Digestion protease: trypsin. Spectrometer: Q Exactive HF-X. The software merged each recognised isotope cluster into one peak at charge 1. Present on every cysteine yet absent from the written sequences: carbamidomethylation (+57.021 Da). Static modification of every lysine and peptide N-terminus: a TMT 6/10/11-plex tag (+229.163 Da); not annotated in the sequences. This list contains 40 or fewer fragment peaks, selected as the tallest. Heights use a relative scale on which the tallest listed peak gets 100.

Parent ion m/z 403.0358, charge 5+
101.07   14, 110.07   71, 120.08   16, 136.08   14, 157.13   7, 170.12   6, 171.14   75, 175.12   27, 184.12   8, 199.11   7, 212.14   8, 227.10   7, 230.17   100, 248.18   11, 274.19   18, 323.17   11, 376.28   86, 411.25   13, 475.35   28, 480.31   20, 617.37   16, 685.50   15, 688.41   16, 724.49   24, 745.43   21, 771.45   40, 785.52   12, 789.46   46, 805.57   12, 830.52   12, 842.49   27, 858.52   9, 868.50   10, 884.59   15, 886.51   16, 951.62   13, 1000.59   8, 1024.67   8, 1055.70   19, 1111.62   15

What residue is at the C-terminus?
That is lysine (K).

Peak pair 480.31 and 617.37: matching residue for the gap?
The observed gap, 137.06, agrees with the residue mass of histidine (H), 137.06.

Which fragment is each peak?
376.28 y1 | 475.35 y2 | 480.31 b2 | 617.37 b3 | 688.41 b4 | 789.46 b5 | 886.51 b6 | 1111.62 b8 | 771.45 b5-18 | 868.50 b6-18 | 858.52 a6 | 199.11 int. TP | 227.10 int. PE | 323.17 int. PPQ | 101.07 imm. Q | 110.07 imm. H | 230.17 whole tag

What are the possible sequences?
IHHATPPQAQPEVK (confident)

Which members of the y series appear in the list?
y1 and y2.

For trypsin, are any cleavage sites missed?
None present.